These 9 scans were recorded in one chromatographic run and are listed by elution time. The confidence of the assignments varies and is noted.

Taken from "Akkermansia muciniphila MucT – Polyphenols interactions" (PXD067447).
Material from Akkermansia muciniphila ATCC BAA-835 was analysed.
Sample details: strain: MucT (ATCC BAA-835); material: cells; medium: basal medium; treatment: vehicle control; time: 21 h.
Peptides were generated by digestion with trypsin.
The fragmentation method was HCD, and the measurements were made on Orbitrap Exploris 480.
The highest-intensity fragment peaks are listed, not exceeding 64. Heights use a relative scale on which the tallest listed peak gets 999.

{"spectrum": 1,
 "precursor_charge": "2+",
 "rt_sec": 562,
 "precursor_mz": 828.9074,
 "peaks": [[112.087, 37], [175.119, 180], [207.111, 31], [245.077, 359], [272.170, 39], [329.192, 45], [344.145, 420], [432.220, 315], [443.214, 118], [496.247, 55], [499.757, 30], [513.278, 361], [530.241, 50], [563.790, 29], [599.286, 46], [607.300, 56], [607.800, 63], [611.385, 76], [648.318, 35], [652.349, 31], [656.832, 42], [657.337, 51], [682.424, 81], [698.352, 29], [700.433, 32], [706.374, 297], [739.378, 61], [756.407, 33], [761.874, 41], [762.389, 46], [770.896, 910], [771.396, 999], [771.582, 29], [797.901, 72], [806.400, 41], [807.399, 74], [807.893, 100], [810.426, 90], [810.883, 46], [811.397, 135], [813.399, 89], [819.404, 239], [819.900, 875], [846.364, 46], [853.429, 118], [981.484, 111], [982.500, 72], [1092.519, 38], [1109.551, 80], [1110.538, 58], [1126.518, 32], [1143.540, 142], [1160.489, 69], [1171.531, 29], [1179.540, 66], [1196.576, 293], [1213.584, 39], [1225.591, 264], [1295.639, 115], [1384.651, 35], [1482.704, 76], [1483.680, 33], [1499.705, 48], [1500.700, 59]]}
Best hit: DEVVSQQNSRPSGPR isolated at M+1 (highly likely)
Modifications: none
Bonds covered: 11 of 14
Precursor neutral mass: 1655.800 Da (M+1 peak)
Assigned peaks: 175.119 y1, 272.170 y2, 329.192 y3, 513.278 y5, 756.407 y7, 499.757 y9^2+, 563.790 y10^2+, 1213.584 y11, 607.300 y11^2+, 656.832 y12^2+, 706.374 y13^2+, 770.896 y14^2+, 245.077 b2, 344.145 b3, 443.214 b4, 530.241 b5, 1143.540 b10, 1384.651 b13, 496.247 y5-NH3, 652.349 y6-NH3, 739.378 y7-NH3, 853.429 y8-NH3, 981.484 y9-NH3, 1109.551 y10-NH3, 1196.576 y11-NH3, 1295.639 y12-NH3, 648.318 y12-NH3^2+, 762.389 y14-NH3^2+, 1126.518 b10-NH3, 819.404 prec-H2O^2+, 819.900 prec-NH3^2+, 112.087 immonium R-NH3, 607.800 y11^2+ 13C, 657.337 y12^2+ 13C, 771.396 y14^2+ 13C

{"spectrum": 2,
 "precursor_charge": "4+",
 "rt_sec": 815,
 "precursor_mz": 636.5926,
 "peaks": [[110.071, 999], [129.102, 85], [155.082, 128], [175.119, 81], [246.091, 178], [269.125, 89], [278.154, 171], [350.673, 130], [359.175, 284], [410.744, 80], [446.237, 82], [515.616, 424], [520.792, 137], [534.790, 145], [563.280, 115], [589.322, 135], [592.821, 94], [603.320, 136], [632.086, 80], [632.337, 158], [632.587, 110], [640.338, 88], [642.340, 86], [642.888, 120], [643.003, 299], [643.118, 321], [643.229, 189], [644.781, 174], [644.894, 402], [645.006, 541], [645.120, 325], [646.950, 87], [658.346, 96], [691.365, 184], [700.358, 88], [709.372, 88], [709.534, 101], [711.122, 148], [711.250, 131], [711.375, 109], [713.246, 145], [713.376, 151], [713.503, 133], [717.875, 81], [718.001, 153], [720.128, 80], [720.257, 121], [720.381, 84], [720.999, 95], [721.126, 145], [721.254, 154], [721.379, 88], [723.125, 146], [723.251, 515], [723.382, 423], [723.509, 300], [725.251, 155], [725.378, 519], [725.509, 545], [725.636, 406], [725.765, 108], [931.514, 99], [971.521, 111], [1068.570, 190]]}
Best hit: LTQRIAHLTEHLSTNKHDVSSR (about even)
Precursor neutral mass: 2542.341 Da
Assigned peaks: 175.119 y1, 563.280 y5, 350.673 y6^2+, 410.744 b7^2+, 642.340 b11-NH3^2+, 632.086 prec-H2O^4+, 632.337 prec-NH3^4+, 110.071 immonium H, 632.587 prec-NH3^4+ 13C

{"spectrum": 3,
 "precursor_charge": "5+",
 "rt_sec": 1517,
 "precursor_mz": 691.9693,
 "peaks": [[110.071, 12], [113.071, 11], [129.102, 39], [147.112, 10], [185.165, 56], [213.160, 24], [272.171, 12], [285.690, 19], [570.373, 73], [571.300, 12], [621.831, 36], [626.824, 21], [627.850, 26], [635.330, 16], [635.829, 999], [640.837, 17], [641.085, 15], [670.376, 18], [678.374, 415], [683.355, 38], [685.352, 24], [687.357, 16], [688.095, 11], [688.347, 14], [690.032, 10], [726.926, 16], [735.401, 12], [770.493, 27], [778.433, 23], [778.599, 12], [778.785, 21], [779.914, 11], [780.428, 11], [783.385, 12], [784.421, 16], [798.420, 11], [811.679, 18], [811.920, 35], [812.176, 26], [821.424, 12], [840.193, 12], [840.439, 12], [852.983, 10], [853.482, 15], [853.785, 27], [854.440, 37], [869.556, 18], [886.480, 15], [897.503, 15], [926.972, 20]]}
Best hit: VLNDDKVLPEEGFGTHPHKNMEVVSIPLKGR (highly likely)
Modifications: none
Bonds covered: 10 of 30
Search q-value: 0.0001
From protein: Pirin domain protein (Amuc_1827, B2UN34)
Protein's organism: Akkermansia muciniphila
Precursor neutral mass: 3454.810 Da
Assigned peaks: 570.373 y5, 285.690 y5^2+, 770.493 y7, 869.556 y8, 852.983 y15^2+, 735.401 y20^3+, 821.424 y22^3+, 213.160 b2, 685.352 b6, 784.421 b7, 897.503 b8, 626.824 b11^2+, 726.926 y13-H2O^2+, 185.165 a2, 110.071 immonium H, 853.482 y15^2+ 13C

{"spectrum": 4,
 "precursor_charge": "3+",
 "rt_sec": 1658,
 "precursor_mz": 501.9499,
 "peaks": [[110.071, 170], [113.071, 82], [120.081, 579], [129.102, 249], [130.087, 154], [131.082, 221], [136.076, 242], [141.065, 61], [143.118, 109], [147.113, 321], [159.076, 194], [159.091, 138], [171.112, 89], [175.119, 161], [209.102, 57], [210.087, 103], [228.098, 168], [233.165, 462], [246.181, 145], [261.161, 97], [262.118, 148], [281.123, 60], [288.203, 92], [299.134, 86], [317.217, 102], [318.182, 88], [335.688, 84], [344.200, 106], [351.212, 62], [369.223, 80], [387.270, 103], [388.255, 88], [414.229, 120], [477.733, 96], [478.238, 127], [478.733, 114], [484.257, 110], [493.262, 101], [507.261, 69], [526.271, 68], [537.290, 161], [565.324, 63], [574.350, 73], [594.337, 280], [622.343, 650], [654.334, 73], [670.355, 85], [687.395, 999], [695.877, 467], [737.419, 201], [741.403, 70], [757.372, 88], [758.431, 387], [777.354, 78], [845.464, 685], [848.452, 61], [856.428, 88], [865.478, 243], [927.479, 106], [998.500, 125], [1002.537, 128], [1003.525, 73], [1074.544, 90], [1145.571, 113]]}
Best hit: IFGLAHQYSVAAVK (almost certain)
Modifications: none
Bonds covered: 12 of 13
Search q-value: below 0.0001
From protein: Uncharacterized protein (Amuc_1731, B2UMJ3)
Protein's organism: Akkermansia muciniphila
Precursor neutral mass: 1502.828 Da
Assigned peaks: 147.113 y1, 246.181 y2, 317.217 y3, 388.255 y4, 574.350 y6, 737.419 y7, 865.478 y8, 1002.537 y9, 537.290 y10^2+, 622.343 y12^2+, 695.877 y13^2+, 261.161 b2, 318.182 b3, 129.102 y1-H2O, 130.087 y1-NH3, 848.452 y8-NH3, 493.262 y9-NH3^2+, 670.355 b13-H2O^2+, 233.165 a2, 143.118 int GL-CO, 171.112 int GL, 209.102 int AH, 110.071 immonium H, 120.081 immonium F, 136.076 immonium Y
Probably mixed in: GTSAWNVLR [z=2] - 159.076 b2, 175.119 y1, 288.203 y2, 387.270 y3, 687.395 y5, 758.431 y6, 845.464 y7

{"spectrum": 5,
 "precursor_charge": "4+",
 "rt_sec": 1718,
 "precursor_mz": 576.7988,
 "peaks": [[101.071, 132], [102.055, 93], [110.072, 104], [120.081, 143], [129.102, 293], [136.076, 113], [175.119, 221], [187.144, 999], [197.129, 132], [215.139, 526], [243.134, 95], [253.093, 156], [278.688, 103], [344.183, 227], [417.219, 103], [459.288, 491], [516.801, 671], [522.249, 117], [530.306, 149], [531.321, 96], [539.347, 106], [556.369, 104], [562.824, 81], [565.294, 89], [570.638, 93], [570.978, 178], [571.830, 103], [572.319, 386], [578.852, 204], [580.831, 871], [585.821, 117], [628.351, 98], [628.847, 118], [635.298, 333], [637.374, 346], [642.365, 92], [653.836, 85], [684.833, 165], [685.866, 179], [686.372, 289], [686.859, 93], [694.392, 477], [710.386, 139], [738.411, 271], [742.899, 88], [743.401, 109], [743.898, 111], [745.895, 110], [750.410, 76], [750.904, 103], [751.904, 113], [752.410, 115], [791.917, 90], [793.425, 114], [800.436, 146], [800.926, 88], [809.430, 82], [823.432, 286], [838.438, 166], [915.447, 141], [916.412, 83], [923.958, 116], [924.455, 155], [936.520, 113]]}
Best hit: KGYRYDYPPEVLEYVREK (highly likely) / TLELDDNDNLQDTFIPKRR isolated at M+1 (less likely)
Modifications: none
Bonds covered: 6 of 17
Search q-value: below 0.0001
From protein: NUDIX hydrolase (Amuc_2021, B2UP60)
Protein's organism: Akkermansia muciniphila
Precursor neutral mass: 2303.166 Da
Assigned peaks (first sequence): 531.321 y4, 694.392 y5, 823.432 y6, 936.520 y7, 522.249 b8^2+, 635.298 b10^2+, 684.833 b11^2+, 129.102 y1-H2O, 752.410 y12-H2O^2+, 102.055 immonium E, 136.076 immonium Y

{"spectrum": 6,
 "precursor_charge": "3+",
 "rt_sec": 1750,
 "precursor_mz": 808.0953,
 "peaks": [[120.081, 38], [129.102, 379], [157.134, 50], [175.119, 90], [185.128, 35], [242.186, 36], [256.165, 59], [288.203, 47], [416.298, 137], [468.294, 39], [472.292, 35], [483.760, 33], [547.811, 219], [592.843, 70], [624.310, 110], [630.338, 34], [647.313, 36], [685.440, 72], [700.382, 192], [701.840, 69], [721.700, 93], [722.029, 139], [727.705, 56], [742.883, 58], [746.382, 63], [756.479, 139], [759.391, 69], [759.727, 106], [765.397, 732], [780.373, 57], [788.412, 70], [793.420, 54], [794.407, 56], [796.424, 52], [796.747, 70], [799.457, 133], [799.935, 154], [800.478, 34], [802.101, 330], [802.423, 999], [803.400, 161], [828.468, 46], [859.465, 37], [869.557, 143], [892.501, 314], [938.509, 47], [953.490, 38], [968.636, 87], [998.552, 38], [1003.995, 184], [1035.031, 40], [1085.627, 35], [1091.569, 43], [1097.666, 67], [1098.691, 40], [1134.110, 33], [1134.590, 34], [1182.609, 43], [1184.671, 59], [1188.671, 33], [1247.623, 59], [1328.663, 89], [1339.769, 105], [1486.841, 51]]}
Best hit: RGTLHVLDSSFDRIYMDRLK (about even)
Precursor neutral mass: 2421.264 Da
Assigned peaks: 416.298 y3, 938.509 y7, 547.811 y8^2+, 892.501 b8, 1328.663 b12, 742.883 b13^2+, 1003.995 b17^2+, 129.102 y1-H2O, 242.186 y2-H2O, 802.423 prec-NH3^3+, 120.081 immonium F
Probably mixed in: KFGGQEVIAGNIIIR [z=2] - 175.119 y1, 288.203 y2, 647.313 b6, 685.440 y6, 746.382 b7, 756.479 y7, 859.465 b8, 869.557 y8, 1097.666 y10, 1339.769 y13, 1486.841 y14

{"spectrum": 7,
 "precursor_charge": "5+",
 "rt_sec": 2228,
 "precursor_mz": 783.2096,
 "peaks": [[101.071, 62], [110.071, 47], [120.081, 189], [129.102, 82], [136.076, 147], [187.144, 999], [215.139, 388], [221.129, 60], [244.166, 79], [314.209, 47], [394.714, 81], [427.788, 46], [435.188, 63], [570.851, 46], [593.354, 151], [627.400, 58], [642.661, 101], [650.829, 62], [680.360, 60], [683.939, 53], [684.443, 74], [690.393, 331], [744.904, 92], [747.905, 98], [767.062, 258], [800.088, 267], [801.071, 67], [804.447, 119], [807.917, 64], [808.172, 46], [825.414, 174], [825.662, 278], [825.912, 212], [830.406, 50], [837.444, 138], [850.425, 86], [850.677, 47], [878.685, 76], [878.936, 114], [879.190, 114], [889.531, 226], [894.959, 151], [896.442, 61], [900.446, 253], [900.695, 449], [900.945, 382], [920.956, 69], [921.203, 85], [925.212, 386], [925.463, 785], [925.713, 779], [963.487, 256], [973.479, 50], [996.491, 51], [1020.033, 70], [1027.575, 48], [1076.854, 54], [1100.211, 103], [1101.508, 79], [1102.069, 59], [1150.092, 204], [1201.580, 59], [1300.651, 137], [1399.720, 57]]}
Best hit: TIVSNVAGTTRDAIDVPYLHDGQPYVLIDTAGMRPR (highly likely)
Modifications: none
Bonds covered: 10 of 35
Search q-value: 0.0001
From protein: GTPase Der (der, B2UMV5)
Protein's organism: Akkermansia muciniphila
Precursor neutral mass: 3911.012 Da
Assigned peaks: 394.714 y7^2+, 744.904 y13^2+, 837.444 y15^2+, 894.959 y16^2+, 963.487 y17^2+, 642.661 y17^3+, 1020.033 y18^2+, 680.360 y18^3+, 1150.092 y20^2+, 767.062 y20^3+, 800.088 y21^3+, 215.139 b2, 314.209 b3, 187.144 a2, 101.071 immonium Q, 110.071 immonium H, 136.076 immonium Y

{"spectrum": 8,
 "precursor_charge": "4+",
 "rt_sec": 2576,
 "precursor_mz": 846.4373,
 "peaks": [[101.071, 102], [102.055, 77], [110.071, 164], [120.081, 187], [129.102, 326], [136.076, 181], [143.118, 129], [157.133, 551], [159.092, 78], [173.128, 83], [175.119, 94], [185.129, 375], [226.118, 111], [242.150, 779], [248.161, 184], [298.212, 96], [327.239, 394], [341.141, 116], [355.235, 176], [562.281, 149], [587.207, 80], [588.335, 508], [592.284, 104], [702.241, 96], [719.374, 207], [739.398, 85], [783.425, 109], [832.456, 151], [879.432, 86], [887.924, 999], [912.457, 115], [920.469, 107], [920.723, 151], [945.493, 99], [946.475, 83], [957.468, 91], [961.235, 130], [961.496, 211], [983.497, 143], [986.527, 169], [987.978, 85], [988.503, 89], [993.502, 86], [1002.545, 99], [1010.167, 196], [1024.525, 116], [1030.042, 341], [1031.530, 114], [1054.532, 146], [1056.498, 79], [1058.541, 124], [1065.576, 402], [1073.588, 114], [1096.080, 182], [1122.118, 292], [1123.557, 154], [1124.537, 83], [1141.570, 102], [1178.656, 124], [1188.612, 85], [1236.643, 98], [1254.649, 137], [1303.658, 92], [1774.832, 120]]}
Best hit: AIGLPGNAKAMLEAASLPQDMDDAGLLMPKDTK (highly likely)
Modifications: none
Bonds covered: 11 of 32
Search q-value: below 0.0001
From protein: Catalase (Amuc_2070, B2UPA8)
Protein's organism: Akkermansia muciniphila
Precursor neutral mass: 3381.720 Da
Assigned peaks: 248.161 y2, 588.335 y5, 719.374 y6, 832.456 y7, 1073.588 y10, 1303.658 y12, 1774.832 y16, 887.924 y16^2+, 592.284 y16^3+, 987.978 y18^2+, 1010.167 y29^3+, 185.129 b2, 242.150 b3, 355.235 b4, 129.102 y1-H2O, 739.398 b16-H2O^2+, 1031.530 b21-H2O^2+, 157.133 a2, 327.239 a4, 226.118 int PQ, 702.241 int PQDMDD, 101.071 immonium Q, 102.055 immonium E

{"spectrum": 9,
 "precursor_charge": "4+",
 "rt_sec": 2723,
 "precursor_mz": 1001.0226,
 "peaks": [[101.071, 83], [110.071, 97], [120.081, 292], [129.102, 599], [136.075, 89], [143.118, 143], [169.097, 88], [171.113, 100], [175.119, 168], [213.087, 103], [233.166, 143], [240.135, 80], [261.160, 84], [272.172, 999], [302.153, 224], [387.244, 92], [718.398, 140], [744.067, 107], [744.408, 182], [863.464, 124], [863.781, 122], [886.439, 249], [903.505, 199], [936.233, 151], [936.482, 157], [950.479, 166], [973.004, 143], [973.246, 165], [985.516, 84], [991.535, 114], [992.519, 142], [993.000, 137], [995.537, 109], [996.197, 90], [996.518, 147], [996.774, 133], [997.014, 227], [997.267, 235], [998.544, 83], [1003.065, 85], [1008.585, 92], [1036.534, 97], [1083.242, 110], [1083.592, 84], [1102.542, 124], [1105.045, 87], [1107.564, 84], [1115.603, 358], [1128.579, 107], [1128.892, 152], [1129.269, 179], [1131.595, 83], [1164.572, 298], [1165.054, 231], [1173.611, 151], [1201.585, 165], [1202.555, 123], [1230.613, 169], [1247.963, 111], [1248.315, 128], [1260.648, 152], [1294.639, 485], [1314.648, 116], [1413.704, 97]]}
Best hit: IFDNQHEFAVLVKDDPELQKQFVEDLGKMAVIER (highly likely)
Modifications: none
Bonds covered: 11 of 33
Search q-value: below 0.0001
From protein: Tetratricopeptide repeat protein (Amuc_0965, B2UQR2)
Protein's organism: Akkermansia muciniphila
Precursor neutral mass: 4000.061 Da
Assigned peaks: 175.119 y1, 718.398 y6, 903.505 y8, 1260.648 y11, 1115.603 y19^2+, 744.067 y19^3+, 1230.613 y21^2+, 863.464 y22^3+, 1128.579 y29^3+, 261.160 b2, 1201.585 b10, 1314.648 b11, 1413.704 b12, 886.439 b15^2+, 233.166 a2, 996.518 prec-H2O^4+, 996.774 prec-NH3^4+, 302.153 int MAV, 101.071 immonium Q, 110.071 immonium H, 120.081 immonium F, 744.408 y19^3+ 13C